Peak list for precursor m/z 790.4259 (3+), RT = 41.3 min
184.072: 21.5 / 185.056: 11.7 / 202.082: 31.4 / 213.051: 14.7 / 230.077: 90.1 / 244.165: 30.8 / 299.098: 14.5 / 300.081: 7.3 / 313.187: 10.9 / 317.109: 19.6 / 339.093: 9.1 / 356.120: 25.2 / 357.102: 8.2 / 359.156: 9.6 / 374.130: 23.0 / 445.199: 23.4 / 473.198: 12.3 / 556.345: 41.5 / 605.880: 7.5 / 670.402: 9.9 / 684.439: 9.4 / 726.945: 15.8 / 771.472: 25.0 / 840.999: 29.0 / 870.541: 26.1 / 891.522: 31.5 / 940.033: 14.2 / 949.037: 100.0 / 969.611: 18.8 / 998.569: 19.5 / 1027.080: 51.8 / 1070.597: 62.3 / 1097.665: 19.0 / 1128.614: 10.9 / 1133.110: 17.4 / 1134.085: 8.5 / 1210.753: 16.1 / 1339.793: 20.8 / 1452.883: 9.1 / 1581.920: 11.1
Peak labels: [(244.165, "y2"), (556.345, "y5"), (684.439, "y6"), (771.472, "y7"), (870.541, "y8"), (969.611, "y9"), (1097.665, "y10"), (1210.753, "y11"), (605.880, "y11^2+"), (1339.793, "y12"), (670.402, "y12^2+"), (1452.883, "y13"), (726.945, "y13^2+"), (1581.920, "y14"), (840.999, "y15^2+"), (891.522, "y16^2+"), (949.037, "y17^2+"), (998.569, "y18^2+"), (1027.080, "y19^2+"), (1070.597, "y20^2+"), (230.077, "b2"), (317.109, "b3"), (374.130, "b4"), (473.198, "b5"), (940.033, "y17-18^2+"), (213.051, "b2-17"), (299.098, "b3-18"), (300.081, "b3-17"), (356.120, "b4-18"), (357.102, "b4-17"), (202.082, "a2"), (313.187, "internal-SKP"), (359.156, "internal-DSGV")]
Peptide: NDSGVDTVEIELQVVSKPSKPK
P(correct): 0.99
Molecular formula: C102H173N27O37 | Calculated monoisotopic mass: 2368.2486 Da | Precursor mass error: +3.1 ppm | Bonds covered: 17 of 21 | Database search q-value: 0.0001

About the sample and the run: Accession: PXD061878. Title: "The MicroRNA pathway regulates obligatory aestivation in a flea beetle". Material from Psylliodes chrysocephalus was analysed. Experimental condition: material: whole body, adult females (pool of 4). Digested with trypsin. The instrument was Q Exactive, and the fragmentation method was HCD.